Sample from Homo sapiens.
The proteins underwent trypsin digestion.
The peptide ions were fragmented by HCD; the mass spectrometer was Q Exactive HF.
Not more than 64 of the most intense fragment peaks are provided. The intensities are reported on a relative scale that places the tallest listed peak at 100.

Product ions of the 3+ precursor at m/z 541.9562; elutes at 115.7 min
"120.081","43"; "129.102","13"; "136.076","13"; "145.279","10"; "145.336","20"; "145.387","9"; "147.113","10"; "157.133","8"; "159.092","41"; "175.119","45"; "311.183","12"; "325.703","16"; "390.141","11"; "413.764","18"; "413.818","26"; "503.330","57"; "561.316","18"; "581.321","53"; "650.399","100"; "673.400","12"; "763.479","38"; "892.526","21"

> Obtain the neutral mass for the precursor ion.
1622.847 Da, the result of (m/z minus 1.00728) times 3.

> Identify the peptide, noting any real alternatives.
M[+15.9949]NQLTQELFSLKR - 99%

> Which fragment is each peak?
120.08 imm(F) | 175.12 y1 | 325.70 y5(2+) | 390.14 b3 | 503.33 y4 | 561.32 y9(2+) | 650.40 y5 | 763.48 y6 | 892.53 y7

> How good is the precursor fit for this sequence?
The m/z should be 541.9556 in theory, so the error is +1.1 ppm.

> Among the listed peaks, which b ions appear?
b3.

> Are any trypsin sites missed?
1 missed, following K12.